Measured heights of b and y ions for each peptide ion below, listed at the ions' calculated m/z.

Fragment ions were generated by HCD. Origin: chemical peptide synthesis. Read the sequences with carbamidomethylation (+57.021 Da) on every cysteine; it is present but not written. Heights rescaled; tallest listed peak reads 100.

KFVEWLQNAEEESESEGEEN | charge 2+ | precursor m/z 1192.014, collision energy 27
133.061=14 (y1+)
262.103=58 (y2+)
276.171=6 (b2+)
375.239=33 (b3+)
391.146=7 (y3+)
448.167=69 (y4+)
504.282=40 (b4+)
577.210=47 (y5+)
664.242=100 (y6+)
690.361=63 (b5+)
752.359=7 (b12++)
793.285=20 (y7+)
795.875=4 (b13++)
803.445=99 (b6+)
860.397=14 (b14++)
880.317=51 (y8+)
903.913=6 (b15++)
931.504=89 (b7+)
968.434=5 (b16++)
996.945=11 (b17++)
1009.359=20 (y9+)
1045.547=44 (b8+)
1061.466=29 (b18++)
1116.584=76 (b9+)
1125.987=14 (b19++)
1138.402=25 (y10+)
1245.626=69 (b10+)
1267.444=13 (y11+)
1374.669=49 (b11+)
1452.525=6 (y13+)
1503.711=45 (b12+)
1590.743=7 (b13+)
1719.786=24 (b14+)
1935.861=5 (b16+)

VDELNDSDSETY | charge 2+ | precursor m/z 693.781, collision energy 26
182.081=100 (y1+)
215.103=22 (b2+)
283.129=85 (y2+)
344.145=36 (b3+)
457.229=20 (b4+)
571.272=13 (b5+)
686.299=17 (b6+)
773.331=8 (b7+)
888.358=17 (b8+)
975.390=10 (b9+)
1104.433=22 (b10+)
1205.480=14 (b11+)

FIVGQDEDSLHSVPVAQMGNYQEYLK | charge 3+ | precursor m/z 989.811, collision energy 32
147.113=9 (y1+)
260.197=9 (y2+)
261.160=100 (b2+)
360.228=7 (b3+)
417.250=2 (b4+)
423.260=13 (y3+)
545.308=2 (b5+)
552.303=12 (y4+)
573.268=1 (y9++)
621.293=4 (b11++)
660.335=2 (b6+)
664.810=4 (b12++)
680.361=9 (y5+)
714.344=1 (b13++)
762.870=1 (b14++)
770.877=6 (y13++)
843.425=10 (y6+)
904.405=1 (b8+)
932.457=4 (y16++)
957.468=6 (y7+)
991.437=1 (b9+)
1014.489=31 (y8+)
1104.521=1 (b10+)
1145.530=24 (y9+)
1154.549=2 (y20++)
1212.063=2 (y21++)
1241.580=3 (b11+)
1273.588=9 (y10+)
1304.603=10 (y23++)
1328.612=6 (b12+)
1344.625=17 (y11+)
1354.137=10 (y24++)
1354.619=12 (b24++)
1410.679=5 (y25++)
1427.680=6 (b13+)
1443.694=3 (y12+)
1524.733=3 (b14+)
1540.746=44 (y13+)
1623.801=1 (b15+)
1639.815=3 (y14+)
1726.847=6 (y15+)
1863.906=2 (y16+)

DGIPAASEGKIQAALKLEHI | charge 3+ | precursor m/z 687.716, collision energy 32
132.102=6 (y1+)
173.056=10 (b2+)
269.161=59 (y2+)
286.140=25 (b3+)
320.195=1 (y5++)
376.737=1 (y6++)
383.193=2 (b4+)
398.203=15 (y3+)
412.255=2 (y7++)
447.774=2 (y8++)
454.230=1 (b5+)
511.287=16 (y4+)
511.803=4 (y9++)
568.345=4 (y10++)
639.382=15 (y5+)
655.341=1 (b14++)
660.904=14 (y12++)
725.425=8 (y13++)
752.466=10 (y6+)
768.941=28 (y14++)
804.459=54 (y15++)
832.473=11 (b17++)
839.978=41 (y16++)
888.504=100 (y17++)
894.541=12 (y8+)
1022.599=9 (y9+)
1135.683=8 (y10+)
1320.800=1 (y12+)

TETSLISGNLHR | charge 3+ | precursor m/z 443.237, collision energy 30
156.593=1 (y2++)
175.119=14 (y1+)
231.098=36 (b2+)
270.156=2 (y4++)
298.667=3 (y5++)
312.178=13 (y2+)
332.145=3 (b3+)
342.183=16 (y6++)
398.725=17 (y7++)
419.177=1 (b4+)
425.262=9 (y3+)
455.267=7 (y8++)
498.783=7 (y9++)
532.261=3 (b5+)
539.305=5 (y4+)
549.307=8 (y10++)
596.326=29 (y5+)
613.828=2 (y11++)
683.358=100 (y6+)
796.442=33 (y7+)
909.526=7 (y8+)
996.559=2 (y9+)

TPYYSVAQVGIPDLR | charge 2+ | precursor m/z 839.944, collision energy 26
175.119=9 (y1+)
199.108=18 (b2+)
288.203=78 (y2+)
362.171=34 (b3+)
500.283=96 (y4+)
525.234=30 (b4+)
612.266=17 (b5+)
613.367=10 (y5+)
670.388=80 (y6+)
711.335=16 (b6+)
740.893=5 (y13++)
769.457=42 (y7+)
782.372=13 (b7+)
789.420=20 (y14++)
897.515=52 (y8+)
910.430=23 (b8+)
968.552=100 (y9+)
1009.499=24 (b9+)
1066.520=12 (b10+)
1067.621=32 (y10+)
1154.653=83 (y11+)
1179.604=29 (b11+)
1317.716=45 (y12+)
1391.684=4 (b13+)
1480.779=22 (y13+)

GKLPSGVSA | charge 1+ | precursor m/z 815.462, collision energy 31
177.087=3 (y2+)
186.124=5 (b2+)
299.208=5 (b3+)
483.293=5 (b5+)
517.262=100 (y6+)
540.314=5 (b6+)
630.346=18 (y7+)
639.382=24 (b7+)
726.414=8 (b8+)

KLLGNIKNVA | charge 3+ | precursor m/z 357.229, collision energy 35
189.123=25 (y2+)
216.134=4 (y4++)
242.186=100 (b2+)
355.270=76 (b3+)
412.292=52 (b4+)
431.261=91 (y4+)
441.282=60 (b8++)
526.335=56 (b5+)
544.345=8 (y5+)
639.419=94 (b6+)
767.514=69 (b7+)
881.557=5 (b8+)

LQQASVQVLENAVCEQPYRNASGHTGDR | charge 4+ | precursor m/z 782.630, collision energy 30
175.119=42 (y1+)
242.150=59 (b2+)
347.167=3 (y3+)
370.208=20 (b3+)
441.246=10 (b4+)
448.215=5 (y4+)
528.278=11 (b5+)
535.758=3 (y10++)
627.346=11 (b6+)
642.295=7 (y6+)
665.816=34 (y12++)
729.327=8 (y7+)
729.845=26 (y13++)
755.405=20 (b7+)
794.367=25 (y14++)
800.365=4 (y8+)
854.473=17 (b8+)
874.382=100 (y15++)
914.407=6 (y9+)
923.916=78 (y16++)
959.435=39 (y17++)
967.557=4 (b9+)
1016.456=89 (y18++)
1080.977=75 (y19++)
1137.519=68 (y20++)
1187.054=31 (y21++)
1233.572=3 (y11+)
1243.608=9 (b22++)
1251.083=15 (y22++)
1344.133=6 (y24++)

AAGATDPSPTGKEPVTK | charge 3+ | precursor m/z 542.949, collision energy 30
143.081=19 (b2+)
147.113=9 (y1+)
200.103=12 (b3+)
248.160=10 (y2+)
271.140=4 (b4+)
430.248=1 (y8++)
444.282=11 (y4+)
478.774=100 (y9++)
487.215=1 (b6+)
522.290=5 (y10++)
570.817=55 (y11++)
573.324=2 (y5+)
628.330=10 (y12++)
678.854=26 (y13++)
701.419=2 (y6+)
714.372=8 (y14++)
742.883=59 (y15++)
758.441=10 (y7+)
778.402=6 (y16++)
859.488=6 (y8+)
956.541=8 (y9+)
1043.573=1 (y10+)
1140.626=4 (y11+)

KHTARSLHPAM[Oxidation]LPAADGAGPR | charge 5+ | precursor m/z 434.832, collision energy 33
136.589=5 (y2++)
165.100=7 (y3++)
175.119=68 (y1+)
200.619=4 (y4++)
229.130=2 (y5++)
266.161=2 (b2+)
272.172=21 (y2+)
286.643=2 (y6++)
311.179=3 (b8+++)
329.193=100 (y3+)
367.209=20 (b3+)
400.230=28 (y4+)
416.221=97 (b11+++)
438.246=2 (b4+)
453.915=26 (b12+++)
457.252=51 (y5+)
466.265=33 (b8++)
486.266=16 (b13+++)
497.258=8 (y15+++)
509.945=4 (b14+++)
514.791=4 (b9++)
526.268=5 (y16+++)
550.310=21 (b10++)
572.279=28 (y6+)
623.827=67 (b11++)
643.316=6 (y7+)
680.369=60 (b12++)
681.379=20 (b6+)
764.414=11 (b14++)
931.522=8 (b8+)

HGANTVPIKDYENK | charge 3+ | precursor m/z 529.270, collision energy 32
147.113=7 (y1+)
190.587=1 (b4++)
195.088=10 (b2+)
241.111=5 (b5++)
261.156=17 (y2+)
266.125=6 (b3+)
290.646=9 (b6++)
339.172=3 (b7++)
380.168=14 (b4+)
390.198=4 (y3+)
398.695=5 (y6++)
455.237=2 (y7++)
481.215=100 (b5+)
503.764=47 (y8++)
517.275=7 (b10++)
553.262=14 (y4+)
580.284=35 (b6+)
598.807=1 (b11++)
603.822=1 (y10++)
660.843=1 (y11++)
663.328=2 (b12++)
668.289=17 (y5+)
677.337=1 (b7+)
696.362=1 (y12++)
720.349=1 (b13++)
724.873=4 (y13++)
790.421=4 (b8+)
796.384=24 (y6+)
909.468=8 (y7+)
918.516=1 (b9+)
1006.520=55 (y8+)
1033.542=1 (b10+)
1105.589=1 (y9+)

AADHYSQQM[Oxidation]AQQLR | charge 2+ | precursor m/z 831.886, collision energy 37
143.081=7 (b2+)
175.119=50 (y1+)
258.108=7 (b3+)
288.203=10 (y2+)
395.167=100 (b4+)
416.262=20 (y3+)
544.320=18 (y4+)
558.231=41 (b5+)
615.357=33 (y5+)
645.263=17 (b6+)
703.336=5 (y11++)
762.393=7 (y6+)
773.321=13 (b7+)
890.451=8 (y7+)
901.380=13 (b8+)
1018.510=9 (y8+)
1105.542=32 (y9+)
1268.605=19 (y10+)

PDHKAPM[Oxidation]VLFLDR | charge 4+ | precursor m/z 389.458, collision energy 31
175.119=59 (y1+)
175.577=1 (b3++)
202.119=4 (y3++)
213.087=10 (b2+)
239.624=1 (b4++)
265.127=3 (b7+++)
275.143=1 (b5++)
275.653=3 (y4++)
290.146=67 (y2+)
298.150=1 (b8+++)
323.669=7 (b6++)
350.146=7 (b3+)
397.187=55 (b7++)
403.230=96 (y3+)
446.721=54 (b8++)
478.241=2 (b4+)
503.263=18 (b9++)
503.773=9 (y8++)
549.278=6 (b5+)
550.298=100 (y4+)
576.797=1 (b10++)
646.331=1 (b6+)
663.382=7 (y5+)
729.382=1 (y12++)
762.451=1 (y6+)
793.366=4 (b7+)
892.435=2 (b8+)
1005.519=1 (b9+)